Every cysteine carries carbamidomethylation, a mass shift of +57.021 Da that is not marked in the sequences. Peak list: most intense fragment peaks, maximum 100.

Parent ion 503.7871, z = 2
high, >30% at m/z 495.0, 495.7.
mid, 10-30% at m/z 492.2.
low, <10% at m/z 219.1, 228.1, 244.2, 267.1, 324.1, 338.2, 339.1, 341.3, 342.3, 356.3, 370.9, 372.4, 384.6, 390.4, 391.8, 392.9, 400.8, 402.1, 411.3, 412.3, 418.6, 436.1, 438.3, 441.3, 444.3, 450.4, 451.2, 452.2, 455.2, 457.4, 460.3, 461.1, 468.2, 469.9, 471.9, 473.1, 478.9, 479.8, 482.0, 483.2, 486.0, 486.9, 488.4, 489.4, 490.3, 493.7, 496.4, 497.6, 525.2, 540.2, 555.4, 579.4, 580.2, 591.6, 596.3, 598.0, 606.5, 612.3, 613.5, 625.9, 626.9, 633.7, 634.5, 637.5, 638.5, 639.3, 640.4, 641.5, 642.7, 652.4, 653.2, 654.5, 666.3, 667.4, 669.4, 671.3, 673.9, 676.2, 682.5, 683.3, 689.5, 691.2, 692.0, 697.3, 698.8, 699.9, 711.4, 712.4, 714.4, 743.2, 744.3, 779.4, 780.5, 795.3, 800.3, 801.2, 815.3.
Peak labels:
338.2 y2 +YR
579.4 y4 +QI
666.3 y5 +S
779.4 y6 +L
324.1 b3-NH3
411.3 b4-NH3
652.4 b6-NH3
495.0 parent-H2O++
667.4 y5 M+1
780.5 y6 M+1
Peptide call: QVLSQIYR (95%)
Modifications: none | Theoretical neutral mass: 1005.5607 Da | Precursor mass error: -1.1 ppm | Bond coverage: 4 of 7 | Protein match: Uncharacterized protein (KP509_14G086700, A0A8T2TH56) | Location: 168-175 | Neutral mass: 1005.560 Da

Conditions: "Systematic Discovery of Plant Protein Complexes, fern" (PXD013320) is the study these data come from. The biological source of the sample is Ceratopteris richardii. Frozen fronds powdered, extracted in Tris/NaCl/NP40 buffer, fractionated by SEC (BioSep SEC-s4000), SP3 bead digestion with trypsin, C18 desalting, Orbitrap Fusion data-dependent CID, 75 min gradient. Sample conditions: run type: fraction series; material: frond extract; extract: native extract, size exclusion chromatography. Digestion of the proteins employed trypsin. MS used: Orbitrap Fusion. MS2 resolution: low (0.5 m/z tolerance).